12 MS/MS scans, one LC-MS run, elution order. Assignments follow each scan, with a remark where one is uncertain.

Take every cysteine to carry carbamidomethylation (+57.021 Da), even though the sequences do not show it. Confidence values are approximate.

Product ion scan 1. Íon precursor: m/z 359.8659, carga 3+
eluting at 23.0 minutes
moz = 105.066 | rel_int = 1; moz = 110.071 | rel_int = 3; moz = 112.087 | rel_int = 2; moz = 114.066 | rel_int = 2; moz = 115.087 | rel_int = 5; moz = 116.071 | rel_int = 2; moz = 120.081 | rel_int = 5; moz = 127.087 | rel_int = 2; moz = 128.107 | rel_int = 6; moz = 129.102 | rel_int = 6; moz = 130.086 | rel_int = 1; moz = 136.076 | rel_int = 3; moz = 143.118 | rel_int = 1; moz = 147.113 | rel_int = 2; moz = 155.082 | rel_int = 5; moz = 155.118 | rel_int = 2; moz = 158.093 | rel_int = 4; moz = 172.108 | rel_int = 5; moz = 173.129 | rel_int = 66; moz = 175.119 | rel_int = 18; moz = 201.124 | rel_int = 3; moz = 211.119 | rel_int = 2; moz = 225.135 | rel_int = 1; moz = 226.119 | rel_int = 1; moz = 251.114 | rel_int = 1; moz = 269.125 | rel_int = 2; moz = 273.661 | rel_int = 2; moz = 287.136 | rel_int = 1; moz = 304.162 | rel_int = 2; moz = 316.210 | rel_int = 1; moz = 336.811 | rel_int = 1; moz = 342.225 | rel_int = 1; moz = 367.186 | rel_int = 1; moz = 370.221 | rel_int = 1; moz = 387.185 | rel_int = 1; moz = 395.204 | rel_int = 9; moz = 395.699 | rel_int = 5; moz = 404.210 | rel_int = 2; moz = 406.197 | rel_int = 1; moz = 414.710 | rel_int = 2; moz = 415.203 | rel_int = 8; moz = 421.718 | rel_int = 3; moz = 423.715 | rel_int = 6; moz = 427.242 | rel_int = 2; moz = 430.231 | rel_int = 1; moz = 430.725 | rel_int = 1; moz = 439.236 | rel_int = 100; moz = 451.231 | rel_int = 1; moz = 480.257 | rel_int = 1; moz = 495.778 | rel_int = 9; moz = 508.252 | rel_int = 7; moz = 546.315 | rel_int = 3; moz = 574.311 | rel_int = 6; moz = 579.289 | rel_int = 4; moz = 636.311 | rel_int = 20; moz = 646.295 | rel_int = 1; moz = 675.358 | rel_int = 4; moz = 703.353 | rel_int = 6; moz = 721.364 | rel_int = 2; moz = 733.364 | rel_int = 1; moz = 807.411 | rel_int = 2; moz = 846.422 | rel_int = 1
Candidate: unassigned

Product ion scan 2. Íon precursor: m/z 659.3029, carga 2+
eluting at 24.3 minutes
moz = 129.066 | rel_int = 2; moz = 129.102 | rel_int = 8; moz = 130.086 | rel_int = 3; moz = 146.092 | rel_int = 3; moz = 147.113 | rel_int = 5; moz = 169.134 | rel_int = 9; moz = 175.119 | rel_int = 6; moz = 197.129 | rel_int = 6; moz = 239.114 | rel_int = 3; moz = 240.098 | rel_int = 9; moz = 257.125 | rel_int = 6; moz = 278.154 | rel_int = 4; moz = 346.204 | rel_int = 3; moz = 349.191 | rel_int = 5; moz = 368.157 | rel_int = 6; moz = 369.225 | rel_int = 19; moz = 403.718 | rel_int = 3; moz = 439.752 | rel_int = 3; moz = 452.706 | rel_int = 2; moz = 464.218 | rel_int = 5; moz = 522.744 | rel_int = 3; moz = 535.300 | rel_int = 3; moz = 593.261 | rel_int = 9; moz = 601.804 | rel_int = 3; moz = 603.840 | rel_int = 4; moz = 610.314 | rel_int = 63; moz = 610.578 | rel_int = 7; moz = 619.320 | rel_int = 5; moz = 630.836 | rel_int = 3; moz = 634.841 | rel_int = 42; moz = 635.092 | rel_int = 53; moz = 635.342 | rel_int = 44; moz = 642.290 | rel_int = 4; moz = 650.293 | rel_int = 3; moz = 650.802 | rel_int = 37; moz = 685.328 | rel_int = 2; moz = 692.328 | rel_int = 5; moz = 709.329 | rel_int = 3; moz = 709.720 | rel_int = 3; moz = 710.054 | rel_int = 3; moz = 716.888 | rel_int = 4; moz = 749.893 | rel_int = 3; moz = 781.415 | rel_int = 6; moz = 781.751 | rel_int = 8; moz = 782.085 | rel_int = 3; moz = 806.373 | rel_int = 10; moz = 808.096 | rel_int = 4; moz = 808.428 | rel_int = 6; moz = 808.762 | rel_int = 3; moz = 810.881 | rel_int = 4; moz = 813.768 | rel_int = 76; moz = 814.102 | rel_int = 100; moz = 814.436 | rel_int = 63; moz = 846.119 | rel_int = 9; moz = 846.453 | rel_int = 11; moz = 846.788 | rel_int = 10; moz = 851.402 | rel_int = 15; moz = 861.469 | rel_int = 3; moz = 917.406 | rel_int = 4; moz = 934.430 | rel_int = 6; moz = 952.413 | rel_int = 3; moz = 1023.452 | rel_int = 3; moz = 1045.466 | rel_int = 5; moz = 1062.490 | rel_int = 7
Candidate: no reliable match

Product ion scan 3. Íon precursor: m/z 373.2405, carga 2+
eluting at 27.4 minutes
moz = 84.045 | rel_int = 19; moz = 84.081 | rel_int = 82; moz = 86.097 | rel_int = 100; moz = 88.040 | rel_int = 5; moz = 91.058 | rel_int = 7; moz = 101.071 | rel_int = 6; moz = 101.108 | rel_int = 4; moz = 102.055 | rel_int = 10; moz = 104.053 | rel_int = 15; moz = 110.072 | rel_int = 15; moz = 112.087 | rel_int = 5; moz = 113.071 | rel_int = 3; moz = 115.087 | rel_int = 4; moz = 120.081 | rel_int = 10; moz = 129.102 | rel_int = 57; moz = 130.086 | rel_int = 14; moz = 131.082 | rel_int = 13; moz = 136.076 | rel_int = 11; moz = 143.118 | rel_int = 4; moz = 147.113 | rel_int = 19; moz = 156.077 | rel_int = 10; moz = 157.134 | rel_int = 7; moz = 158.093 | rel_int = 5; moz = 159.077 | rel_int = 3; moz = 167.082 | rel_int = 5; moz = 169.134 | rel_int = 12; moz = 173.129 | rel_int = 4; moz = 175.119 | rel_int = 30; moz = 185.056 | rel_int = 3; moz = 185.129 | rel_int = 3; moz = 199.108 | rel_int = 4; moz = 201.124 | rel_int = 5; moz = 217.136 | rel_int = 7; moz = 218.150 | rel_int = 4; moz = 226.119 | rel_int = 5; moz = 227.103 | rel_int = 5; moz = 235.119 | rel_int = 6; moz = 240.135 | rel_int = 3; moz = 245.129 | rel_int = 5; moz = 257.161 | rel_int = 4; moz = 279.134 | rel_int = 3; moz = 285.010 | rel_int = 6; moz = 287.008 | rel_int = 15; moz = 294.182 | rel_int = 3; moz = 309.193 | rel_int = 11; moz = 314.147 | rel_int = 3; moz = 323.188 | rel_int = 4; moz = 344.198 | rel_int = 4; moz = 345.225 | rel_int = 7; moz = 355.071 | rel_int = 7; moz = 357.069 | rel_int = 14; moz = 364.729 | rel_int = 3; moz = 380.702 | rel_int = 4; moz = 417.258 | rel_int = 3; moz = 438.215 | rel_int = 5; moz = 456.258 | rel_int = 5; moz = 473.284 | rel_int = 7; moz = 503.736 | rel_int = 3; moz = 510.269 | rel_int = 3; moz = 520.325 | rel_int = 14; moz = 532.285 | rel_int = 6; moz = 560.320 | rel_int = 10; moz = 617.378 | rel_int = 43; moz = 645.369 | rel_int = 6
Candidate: unassigned

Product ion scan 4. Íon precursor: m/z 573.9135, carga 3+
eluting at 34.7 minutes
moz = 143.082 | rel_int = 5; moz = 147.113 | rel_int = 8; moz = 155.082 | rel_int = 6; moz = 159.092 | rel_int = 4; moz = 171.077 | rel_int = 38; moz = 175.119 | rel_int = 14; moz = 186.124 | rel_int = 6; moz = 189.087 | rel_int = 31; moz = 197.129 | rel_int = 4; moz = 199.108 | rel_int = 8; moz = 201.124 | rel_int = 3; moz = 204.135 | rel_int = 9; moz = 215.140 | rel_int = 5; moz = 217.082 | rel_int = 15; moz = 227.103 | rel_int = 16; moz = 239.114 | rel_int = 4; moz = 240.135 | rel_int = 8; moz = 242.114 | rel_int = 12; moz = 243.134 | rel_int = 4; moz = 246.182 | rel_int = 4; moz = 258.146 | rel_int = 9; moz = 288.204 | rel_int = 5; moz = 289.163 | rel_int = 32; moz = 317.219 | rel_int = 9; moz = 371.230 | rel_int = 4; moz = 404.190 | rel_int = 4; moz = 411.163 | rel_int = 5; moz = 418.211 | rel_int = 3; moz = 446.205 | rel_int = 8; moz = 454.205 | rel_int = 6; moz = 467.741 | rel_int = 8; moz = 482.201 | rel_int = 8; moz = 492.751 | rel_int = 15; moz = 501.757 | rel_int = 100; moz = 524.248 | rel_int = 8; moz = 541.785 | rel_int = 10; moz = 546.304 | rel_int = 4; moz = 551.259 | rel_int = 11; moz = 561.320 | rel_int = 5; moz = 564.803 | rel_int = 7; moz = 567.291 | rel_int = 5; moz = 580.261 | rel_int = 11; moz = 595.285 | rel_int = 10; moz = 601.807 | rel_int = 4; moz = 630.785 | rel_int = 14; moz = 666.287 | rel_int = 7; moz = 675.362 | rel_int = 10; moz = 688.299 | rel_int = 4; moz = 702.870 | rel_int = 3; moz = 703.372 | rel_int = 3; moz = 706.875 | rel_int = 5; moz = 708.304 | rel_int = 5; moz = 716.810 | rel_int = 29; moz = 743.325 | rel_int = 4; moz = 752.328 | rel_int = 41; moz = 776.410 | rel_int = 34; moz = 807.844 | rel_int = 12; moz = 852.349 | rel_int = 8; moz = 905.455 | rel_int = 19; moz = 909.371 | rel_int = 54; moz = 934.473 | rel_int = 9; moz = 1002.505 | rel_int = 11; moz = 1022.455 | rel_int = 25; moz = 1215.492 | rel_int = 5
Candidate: unassigned

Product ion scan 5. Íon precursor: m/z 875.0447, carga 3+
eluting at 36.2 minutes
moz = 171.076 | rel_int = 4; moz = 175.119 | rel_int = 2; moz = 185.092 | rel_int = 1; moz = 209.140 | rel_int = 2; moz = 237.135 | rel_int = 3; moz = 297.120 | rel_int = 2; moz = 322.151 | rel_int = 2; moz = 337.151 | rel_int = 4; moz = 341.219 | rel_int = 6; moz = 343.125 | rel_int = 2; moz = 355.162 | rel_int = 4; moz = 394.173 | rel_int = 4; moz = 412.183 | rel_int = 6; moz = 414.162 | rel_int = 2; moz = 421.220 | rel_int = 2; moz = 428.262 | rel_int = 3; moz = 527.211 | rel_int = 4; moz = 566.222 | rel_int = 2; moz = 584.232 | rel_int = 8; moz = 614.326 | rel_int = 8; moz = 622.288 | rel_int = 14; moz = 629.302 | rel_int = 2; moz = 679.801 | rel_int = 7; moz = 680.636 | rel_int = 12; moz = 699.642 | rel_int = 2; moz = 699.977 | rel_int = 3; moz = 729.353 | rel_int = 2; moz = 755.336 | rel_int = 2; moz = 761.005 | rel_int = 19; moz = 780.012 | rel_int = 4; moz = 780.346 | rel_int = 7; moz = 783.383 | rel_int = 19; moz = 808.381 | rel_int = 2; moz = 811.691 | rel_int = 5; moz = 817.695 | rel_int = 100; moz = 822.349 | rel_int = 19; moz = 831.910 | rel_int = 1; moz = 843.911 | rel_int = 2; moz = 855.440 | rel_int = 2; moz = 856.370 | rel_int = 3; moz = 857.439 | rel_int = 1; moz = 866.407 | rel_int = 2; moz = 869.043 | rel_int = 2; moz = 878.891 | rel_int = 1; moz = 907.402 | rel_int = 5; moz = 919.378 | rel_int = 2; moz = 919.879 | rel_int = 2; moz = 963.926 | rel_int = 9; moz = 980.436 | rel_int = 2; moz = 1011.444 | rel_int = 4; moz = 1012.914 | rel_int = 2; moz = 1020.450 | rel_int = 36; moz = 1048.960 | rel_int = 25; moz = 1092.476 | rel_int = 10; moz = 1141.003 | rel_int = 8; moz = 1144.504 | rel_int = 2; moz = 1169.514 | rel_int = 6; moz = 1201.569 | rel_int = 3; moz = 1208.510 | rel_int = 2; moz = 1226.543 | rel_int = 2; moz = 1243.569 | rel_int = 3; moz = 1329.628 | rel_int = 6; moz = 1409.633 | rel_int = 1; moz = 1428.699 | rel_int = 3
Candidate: no reliable match

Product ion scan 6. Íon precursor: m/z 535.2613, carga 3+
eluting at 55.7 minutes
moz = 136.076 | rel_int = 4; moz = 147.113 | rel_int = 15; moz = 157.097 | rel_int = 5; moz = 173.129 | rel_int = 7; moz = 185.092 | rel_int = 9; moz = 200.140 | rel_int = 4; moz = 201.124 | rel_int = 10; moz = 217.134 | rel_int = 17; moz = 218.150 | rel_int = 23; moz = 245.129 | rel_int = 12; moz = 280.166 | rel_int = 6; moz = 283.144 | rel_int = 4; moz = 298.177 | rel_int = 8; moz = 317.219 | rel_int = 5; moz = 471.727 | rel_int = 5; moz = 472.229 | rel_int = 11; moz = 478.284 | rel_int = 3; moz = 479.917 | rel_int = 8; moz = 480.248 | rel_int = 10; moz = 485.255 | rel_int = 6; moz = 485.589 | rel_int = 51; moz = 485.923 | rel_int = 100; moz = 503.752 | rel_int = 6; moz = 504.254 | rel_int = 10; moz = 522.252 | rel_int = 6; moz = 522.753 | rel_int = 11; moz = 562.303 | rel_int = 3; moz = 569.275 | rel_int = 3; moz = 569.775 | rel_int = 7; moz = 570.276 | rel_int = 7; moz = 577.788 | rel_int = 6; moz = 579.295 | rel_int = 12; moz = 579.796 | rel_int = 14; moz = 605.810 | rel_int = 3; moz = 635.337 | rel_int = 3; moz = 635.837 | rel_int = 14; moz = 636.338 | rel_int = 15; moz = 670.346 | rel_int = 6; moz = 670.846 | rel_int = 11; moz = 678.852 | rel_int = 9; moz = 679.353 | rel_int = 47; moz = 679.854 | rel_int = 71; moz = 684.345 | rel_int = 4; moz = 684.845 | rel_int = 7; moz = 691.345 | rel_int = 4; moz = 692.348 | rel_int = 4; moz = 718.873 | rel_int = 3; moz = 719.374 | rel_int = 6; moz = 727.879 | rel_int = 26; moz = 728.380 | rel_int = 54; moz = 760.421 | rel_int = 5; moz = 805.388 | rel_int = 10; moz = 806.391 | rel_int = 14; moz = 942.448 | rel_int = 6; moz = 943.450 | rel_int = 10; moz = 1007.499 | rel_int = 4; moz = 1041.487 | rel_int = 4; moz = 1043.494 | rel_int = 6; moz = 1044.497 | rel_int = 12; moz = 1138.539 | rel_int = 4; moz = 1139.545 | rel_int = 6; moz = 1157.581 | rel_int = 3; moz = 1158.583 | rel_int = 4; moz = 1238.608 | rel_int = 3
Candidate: no peptide assigned
A peptide near this m/z would explain some peaks: FPSLLTHNENMVAK [z=3] - 147.113 is y(1); 218.150 is y(2); 245.129 is b(2); 317.219 is y(3); 562.303 is y(5); 691.345 is y(6); 805.388 is y(7); 942.448 is y(8); 1043.494 is y(9)

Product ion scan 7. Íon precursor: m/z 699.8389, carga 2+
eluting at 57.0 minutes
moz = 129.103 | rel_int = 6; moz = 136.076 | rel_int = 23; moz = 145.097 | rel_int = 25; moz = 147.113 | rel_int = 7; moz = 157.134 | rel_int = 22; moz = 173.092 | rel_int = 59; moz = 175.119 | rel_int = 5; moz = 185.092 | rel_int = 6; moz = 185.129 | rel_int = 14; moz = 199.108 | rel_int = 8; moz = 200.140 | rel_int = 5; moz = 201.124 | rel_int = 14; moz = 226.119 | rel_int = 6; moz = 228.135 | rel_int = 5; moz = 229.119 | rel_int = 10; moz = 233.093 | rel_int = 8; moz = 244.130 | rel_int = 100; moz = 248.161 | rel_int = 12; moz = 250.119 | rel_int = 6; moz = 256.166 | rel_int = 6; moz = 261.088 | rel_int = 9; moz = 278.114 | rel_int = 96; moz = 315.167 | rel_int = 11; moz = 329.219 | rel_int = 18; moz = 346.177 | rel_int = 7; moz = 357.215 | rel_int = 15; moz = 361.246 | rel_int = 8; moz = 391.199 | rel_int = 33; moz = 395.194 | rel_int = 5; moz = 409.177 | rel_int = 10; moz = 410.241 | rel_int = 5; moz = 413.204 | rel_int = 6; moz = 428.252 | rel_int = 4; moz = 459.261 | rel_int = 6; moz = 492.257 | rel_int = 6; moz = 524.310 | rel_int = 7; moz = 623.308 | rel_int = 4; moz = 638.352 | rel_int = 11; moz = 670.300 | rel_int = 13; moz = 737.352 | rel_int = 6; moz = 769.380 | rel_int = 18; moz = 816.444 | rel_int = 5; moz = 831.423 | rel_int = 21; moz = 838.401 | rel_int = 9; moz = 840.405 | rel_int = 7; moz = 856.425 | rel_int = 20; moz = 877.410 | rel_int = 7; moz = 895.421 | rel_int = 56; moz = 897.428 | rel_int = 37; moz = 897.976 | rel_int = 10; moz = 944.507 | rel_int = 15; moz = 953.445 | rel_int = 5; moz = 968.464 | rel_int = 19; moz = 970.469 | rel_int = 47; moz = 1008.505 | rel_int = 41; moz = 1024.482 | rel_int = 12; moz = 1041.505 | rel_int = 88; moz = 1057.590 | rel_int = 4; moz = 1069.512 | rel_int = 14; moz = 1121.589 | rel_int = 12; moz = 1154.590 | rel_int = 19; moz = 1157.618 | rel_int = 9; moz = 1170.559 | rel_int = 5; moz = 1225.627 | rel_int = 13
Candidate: no peptide assigned

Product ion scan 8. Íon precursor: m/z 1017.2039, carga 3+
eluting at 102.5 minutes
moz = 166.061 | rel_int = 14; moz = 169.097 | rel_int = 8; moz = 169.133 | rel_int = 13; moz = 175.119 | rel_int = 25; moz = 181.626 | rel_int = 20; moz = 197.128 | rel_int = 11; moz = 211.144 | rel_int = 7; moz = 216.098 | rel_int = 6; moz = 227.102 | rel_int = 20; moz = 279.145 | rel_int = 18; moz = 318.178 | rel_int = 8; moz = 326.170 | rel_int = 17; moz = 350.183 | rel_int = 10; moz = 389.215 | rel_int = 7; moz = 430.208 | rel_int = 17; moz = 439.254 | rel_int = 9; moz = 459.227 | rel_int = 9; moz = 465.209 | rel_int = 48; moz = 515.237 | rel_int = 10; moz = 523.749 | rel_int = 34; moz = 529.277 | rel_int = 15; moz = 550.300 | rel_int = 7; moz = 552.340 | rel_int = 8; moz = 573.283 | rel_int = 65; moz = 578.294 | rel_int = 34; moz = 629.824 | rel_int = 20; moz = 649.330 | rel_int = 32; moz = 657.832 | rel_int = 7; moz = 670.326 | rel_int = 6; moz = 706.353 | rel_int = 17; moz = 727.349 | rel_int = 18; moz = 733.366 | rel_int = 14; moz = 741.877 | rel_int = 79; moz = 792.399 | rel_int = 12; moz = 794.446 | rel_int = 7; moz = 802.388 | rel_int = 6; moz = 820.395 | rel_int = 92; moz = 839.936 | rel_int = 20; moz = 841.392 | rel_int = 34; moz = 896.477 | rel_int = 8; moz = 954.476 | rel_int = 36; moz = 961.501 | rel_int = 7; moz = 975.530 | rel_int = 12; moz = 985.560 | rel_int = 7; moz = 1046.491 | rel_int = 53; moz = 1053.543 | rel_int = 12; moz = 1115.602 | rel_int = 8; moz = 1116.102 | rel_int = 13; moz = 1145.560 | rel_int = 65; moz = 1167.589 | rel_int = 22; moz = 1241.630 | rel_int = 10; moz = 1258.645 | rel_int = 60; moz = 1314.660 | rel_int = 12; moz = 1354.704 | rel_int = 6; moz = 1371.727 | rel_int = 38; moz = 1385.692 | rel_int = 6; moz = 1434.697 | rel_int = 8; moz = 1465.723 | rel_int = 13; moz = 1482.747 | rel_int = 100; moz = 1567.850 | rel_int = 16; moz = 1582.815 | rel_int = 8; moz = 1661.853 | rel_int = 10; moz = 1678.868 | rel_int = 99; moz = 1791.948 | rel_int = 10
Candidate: unassigned

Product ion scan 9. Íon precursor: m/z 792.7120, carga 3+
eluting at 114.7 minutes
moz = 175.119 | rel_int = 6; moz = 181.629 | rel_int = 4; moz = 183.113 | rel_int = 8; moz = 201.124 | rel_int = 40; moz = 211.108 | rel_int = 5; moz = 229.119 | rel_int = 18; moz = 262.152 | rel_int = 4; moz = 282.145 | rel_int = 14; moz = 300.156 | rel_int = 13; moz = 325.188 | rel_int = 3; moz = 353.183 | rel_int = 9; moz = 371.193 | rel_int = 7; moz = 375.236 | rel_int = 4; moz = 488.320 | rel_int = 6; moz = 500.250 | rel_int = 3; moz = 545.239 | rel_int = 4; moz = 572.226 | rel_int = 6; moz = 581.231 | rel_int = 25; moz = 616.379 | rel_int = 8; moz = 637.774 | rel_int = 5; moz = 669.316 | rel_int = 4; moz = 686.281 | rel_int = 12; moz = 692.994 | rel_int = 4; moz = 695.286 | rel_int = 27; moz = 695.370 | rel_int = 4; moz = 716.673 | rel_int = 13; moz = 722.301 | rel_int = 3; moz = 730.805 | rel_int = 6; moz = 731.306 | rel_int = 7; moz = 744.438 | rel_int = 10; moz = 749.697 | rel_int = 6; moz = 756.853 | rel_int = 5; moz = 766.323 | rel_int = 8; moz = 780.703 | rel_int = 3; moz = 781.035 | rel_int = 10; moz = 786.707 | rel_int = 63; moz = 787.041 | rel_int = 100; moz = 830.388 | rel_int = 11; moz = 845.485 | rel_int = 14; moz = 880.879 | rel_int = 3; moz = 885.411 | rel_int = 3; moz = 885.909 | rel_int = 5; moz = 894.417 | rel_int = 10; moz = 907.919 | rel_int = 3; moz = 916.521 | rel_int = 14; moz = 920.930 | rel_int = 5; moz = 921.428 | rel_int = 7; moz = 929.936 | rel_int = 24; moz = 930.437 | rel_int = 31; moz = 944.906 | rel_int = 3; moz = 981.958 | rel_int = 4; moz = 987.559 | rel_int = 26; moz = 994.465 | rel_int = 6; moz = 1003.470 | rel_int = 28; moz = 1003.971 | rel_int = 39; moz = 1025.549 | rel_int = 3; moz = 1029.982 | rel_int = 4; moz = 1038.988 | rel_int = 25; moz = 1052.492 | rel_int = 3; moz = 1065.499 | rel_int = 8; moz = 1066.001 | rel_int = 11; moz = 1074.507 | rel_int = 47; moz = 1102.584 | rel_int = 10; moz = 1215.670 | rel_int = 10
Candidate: ALDDTRSVNGEEERSQAFHSK, probability 40%
Explained peaks: 1038.988 is y(18)^2; 692.994 is y(18)^3; 300.156 is b(3); 830.388 is b(15)^2; 894.417 is b(16)^2; 929.936 is b(17)^2; 1003.470 is b(18)^2; 1029.982 is y(18)-H2O^2; 282.145 is b(3)-H2O; 885.411 is b(16)-H2O^2; 885.909 is b(16)-NH3^2; 920.930 is b(17)-H2O^2; 921.428 is b(17)-NH3^2; 994.465 is b(18)-H2O^2; 786.707 is prec-H2O^3; 787.041 is prec-NH3^3; 930.437 is b(17)^2 iso1; 1003.971 is b(18)^2 iso1

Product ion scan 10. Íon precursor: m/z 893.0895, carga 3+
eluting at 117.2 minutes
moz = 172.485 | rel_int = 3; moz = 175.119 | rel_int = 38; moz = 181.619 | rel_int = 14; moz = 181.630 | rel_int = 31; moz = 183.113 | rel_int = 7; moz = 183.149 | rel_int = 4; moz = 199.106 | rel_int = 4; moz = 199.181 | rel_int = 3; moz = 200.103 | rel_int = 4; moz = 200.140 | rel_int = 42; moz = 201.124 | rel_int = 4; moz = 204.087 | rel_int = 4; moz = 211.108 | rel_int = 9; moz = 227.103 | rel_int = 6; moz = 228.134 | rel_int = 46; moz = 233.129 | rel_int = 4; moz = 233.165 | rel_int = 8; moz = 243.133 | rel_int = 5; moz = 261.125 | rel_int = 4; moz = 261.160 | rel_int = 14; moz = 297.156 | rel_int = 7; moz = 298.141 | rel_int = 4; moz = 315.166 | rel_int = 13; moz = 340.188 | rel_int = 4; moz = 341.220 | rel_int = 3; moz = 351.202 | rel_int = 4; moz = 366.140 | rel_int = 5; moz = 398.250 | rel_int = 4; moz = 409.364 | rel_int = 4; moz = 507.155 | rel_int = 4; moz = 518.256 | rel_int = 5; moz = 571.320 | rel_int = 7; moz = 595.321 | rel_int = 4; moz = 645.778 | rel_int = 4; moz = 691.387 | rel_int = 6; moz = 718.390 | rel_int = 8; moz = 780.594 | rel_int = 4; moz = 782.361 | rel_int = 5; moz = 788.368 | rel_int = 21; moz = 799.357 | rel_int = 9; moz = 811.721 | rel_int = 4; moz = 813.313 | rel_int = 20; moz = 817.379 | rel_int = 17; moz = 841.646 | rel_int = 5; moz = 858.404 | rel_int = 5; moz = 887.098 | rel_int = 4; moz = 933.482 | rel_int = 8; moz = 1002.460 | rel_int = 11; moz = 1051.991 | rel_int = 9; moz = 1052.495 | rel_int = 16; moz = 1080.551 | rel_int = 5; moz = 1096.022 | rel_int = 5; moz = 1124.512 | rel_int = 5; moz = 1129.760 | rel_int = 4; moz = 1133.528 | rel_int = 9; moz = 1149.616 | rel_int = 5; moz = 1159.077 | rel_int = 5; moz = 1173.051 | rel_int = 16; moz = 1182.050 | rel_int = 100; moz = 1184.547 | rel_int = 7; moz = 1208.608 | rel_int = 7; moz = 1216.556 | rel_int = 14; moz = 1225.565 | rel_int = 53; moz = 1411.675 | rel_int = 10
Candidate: no peptide assigned

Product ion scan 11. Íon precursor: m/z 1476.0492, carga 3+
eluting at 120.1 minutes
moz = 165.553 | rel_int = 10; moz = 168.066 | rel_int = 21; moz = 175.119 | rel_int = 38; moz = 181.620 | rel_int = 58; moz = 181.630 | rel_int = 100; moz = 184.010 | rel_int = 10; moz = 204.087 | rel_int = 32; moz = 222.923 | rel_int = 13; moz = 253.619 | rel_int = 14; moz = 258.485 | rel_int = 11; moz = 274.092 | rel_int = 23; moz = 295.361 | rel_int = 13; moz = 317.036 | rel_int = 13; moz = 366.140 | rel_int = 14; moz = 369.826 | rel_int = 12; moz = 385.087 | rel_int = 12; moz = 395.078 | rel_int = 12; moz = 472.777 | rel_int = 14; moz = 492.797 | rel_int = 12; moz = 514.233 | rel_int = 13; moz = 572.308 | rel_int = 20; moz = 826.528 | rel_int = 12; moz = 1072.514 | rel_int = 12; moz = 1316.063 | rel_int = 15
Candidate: none found

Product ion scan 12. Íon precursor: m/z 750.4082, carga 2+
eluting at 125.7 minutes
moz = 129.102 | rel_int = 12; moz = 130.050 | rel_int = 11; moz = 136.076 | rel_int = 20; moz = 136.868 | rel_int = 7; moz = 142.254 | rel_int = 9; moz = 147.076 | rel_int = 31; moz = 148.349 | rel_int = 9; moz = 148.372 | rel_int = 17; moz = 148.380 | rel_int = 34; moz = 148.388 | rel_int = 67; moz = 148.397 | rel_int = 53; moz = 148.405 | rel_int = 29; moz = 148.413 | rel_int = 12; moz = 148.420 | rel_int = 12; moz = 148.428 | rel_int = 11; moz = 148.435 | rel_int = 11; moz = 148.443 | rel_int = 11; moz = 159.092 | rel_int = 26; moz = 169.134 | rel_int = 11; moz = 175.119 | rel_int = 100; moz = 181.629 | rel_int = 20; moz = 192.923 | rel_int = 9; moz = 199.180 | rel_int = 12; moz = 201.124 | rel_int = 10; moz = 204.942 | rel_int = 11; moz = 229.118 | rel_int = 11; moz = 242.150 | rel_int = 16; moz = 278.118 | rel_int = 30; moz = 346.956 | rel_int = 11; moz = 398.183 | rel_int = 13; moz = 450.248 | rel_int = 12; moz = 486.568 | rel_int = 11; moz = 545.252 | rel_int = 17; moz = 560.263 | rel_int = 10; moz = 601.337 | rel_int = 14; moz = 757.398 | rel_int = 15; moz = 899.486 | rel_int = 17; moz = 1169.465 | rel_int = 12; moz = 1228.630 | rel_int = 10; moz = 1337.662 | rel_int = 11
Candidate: no confident match

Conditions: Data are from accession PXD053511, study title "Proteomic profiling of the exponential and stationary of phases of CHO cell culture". Sample from Cricetulus griseus. Cells treated briefly with cycloheximide, pelleted, RIPA lysis with sonication, semi-automated SP3 tryptic digestion; nano-LC C18 (50 cm PepMap) 140 min gradient, Orbitrap Eclipse positive-mode DDA with HCD, Orbitrap MS2. Experimental condition: strain: CHO-K1GS (non-antibody producing); material: cell pellet; medium: CD FortiCHO with 4 mM L-glutamine; treatment: cycloheximide before harvest; dose: 100 µg/ml for 5 min; time: 96 h (exponential phase). Proteolysis was carried out with trypsin. Instrument used: Orbitrap Eclipse. Fragmentation used: HCD.